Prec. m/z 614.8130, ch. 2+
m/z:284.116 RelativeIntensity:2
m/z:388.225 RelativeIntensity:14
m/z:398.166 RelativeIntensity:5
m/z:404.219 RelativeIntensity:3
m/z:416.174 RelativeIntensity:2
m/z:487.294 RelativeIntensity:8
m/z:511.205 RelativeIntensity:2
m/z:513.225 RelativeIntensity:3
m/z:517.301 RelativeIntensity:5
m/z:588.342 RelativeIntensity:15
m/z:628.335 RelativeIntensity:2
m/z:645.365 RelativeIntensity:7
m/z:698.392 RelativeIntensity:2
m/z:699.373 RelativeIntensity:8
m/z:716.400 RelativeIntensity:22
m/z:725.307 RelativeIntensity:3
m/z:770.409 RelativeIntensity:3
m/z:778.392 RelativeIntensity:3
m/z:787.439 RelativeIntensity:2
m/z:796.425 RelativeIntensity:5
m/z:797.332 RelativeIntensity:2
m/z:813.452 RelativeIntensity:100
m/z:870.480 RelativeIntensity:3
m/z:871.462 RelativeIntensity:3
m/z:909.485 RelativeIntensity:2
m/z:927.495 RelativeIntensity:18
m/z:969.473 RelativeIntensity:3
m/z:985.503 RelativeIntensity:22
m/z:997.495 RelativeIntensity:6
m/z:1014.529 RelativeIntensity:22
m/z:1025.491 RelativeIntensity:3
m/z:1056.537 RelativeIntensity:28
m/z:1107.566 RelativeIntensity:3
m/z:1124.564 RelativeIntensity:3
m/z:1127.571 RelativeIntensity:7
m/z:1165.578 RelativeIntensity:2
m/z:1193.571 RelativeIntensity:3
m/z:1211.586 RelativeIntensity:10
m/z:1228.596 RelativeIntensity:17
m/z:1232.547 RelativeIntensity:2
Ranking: {"DVSNPQTVGVGR": "99%"}
PTMs: none
Calculated monoisotopic mass: 1227.6208 Da
Matched intensity: 63%
Cleavages seen: 8 of 11
Taxon: Homo sapiens
Order taken from the database: D1-V2, G9-V10, G11-R12
Matched peaks: 388.23 y4; 398.17 b4-H2O; 416.17 b4; 487.29 y5; 513.23 b5; 588.34 y6; 698.39 y7-H2O; 699.37 y7-NH3; 716.40 y7; 725.31 b7-NH3; 796.43 y8-NH3; 813.45 y8; 909.49 y9-H2O; 927.50 y9; 997.50 b10; 1014.53 y10

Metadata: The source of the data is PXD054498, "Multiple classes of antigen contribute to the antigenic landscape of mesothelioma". Organism(s): Homo sapiens. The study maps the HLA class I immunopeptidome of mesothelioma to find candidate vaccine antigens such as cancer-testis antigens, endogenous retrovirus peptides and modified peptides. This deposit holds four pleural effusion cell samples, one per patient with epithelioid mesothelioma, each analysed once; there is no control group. Note that the peptides were measured with no protease digestion. Run on Bruker Daltonics timsTOF series.